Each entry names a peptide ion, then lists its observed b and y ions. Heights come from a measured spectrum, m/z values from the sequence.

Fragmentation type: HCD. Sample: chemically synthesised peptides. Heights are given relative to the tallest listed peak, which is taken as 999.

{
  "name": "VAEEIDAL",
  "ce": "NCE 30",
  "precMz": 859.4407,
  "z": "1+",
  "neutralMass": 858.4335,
  "mz": [132.102, 171.113, 203.139, 300.155, 318.166, 429.198, 431.250, 542.282, 657.309, 728.346],
  "i": [30, 450, 90, 609, 40, 999, 50, 130, 130, 60],
  "label": ["y1", "b2", "y2", "b3", "y3", "b4", "y4", "b5", "b6", "b7"]
}

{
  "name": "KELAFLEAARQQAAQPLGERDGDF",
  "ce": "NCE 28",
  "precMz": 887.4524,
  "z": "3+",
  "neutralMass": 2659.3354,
  "mz": [166.086, 258.145, 371.229, 442.266, 503.235, 565.322, 589.334, 609.263, 693.380, 702.419, 728.899, 764.418, 795.327, 828.447, 831.461, 844.411, 879.930, 915.448, 933.515, 979.969, 1005.464, 1036.511, 1110.046, 1133.522, 1145.564, 1202.106, 1257.695, 1266.628],
  "i": [160, 222, 271, 247, 185, 74, 197, 99, 123, 148, 160, 148, 148, 518, 74, 86, 136, 345, 99, 654, 555, 801, 999, 99, 974, 999, 62, 592],
  "label": ["y1", "b2", "b3", "b4", "y9^2+", "b10^2+", "b5", "y5", "b12^2+", "b6", "b13^2+", "b14^2+", "y7", "b15^2+", "b7", "y15^2+", "y16^2+", "y17^2+", "b17^2+", "y18^2+", "y9", "y19^2+", "y20^2+", "y10", "y21^2+", "y22^2+", "b11", "y23^2+"]
}

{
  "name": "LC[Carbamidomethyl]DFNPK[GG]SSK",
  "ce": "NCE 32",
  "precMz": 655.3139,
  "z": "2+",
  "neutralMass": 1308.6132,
  "mz": [147.113, 234.145, 274.122, 321.177, 389.149, 536.217, 563.315, 598.772, 650.260, 660.367, 774.410, 921.479, 1036.506, 1196.536],
  "i": [40, 70, 270, 130, 250, 20, 70, 130, 40, 999, 330, 300, 769, 200],
  "label": ["y1", "y2", "b2", "y3", "b3", "b4", "y4", "y9^2+", "b5", "y5", "y6", "y7", "y8", "y9"]
}

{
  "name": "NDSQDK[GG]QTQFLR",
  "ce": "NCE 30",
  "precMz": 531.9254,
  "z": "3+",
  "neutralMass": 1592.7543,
  "mz": [175.119, 230.077, 288.203, 317.109, 332.692, 435.271, 517.791, 560.195, 563.330, 575.304, 664.378, 682.849, 740.363, 792.436, 802.333, 1034.574],
  "i": [509, 380, 260, 130, 90, 669, 80, 180, 529, 200, 999, 240, 220, 370, 140, 120],
  "label": ["y1", "b2", "y2", "b3", "y5^2+", "y3", "y7^2+", "b5", "y4", "y8^2+", "y5", "y10^2+", "y11^2+", "y6", "b6", "y7"]
}

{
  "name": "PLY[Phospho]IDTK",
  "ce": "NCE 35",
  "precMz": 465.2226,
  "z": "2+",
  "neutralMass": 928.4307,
  "mz": [147.113, 211.144, 248.160, 363.187, 454.174, 476.271, 567.258, 682.285, 719.301, 832.385],
  "i": [470, 470, 999, 190, 819, 110, 150, 310, 200, 200],
  "label": ["y1", "b2", "y2", "y3", "b3", "y4", "b4", "b5", "y5", "y6"]
}